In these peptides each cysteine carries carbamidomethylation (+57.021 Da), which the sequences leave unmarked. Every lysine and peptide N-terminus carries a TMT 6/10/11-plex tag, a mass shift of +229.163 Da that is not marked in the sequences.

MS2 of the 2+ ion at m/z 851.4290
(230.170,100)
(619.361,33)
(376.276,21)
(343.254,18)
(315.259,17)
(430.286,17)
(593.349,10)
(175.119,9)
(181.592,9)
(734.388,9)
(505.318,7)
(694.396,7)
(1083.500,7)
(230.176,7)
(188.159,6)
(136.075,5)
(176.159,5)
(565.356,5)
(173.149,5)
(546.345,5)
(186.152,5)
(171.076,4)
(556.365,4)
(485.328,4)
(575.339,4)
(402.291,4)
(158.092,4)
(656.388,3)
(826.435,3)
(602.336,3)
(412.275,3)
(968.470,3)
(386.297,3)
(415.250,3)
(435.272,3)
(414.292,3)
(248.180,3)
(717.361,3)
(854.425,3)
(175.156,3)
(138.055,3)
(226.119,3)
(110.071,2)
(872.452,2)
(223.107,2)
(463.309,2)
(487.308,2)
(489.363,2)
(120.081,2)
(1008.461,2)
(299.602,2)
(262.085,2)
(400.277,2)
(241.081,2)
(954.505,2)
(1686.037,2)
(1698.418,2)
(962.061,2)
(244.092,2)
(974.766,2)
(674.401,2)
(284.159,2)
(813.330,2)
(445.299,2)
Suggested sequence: ISYTCNN[+0.9840]NEK 99%
Chemical formula: C66[13C]8H118N16[15N]2O25S
Explained intensity: 69%
Bonds covered: 9 of 9
Precursor neutral mass: 1700.843 Da
Marked peaks:
230.170,cleaved tag
619.361,y3
376.276,y1
343.254,b1
315.259,a1
430.286,b2
593.349,b3
734.388,y4
505.318,y2
694.396,b4
1083.500,b7
136.075,imm Y
565.356,a3
575.339,b3-H2O
402.291,a2
826.435,a5
602.336,y3-NH3
412.275,b2-H2O
968.470,b6
717.361,y4-NH3
854.425,b5
487.308,y2-H2O
1008.461,y6
262.085,internal TC
244.092,internal NE

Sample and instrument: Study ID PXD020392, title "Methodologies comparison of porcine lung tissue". Species: Sus scrofa domesticus. Sample details: material: lung tissue; tmt mix: control and hydrogen sulfide inhalation lung samples; fraction: fraction 4. Peptides were generated by digestion with trypsin. Spectra were recorded on Orbitrap Fusion Lumos using HCD fragmentation.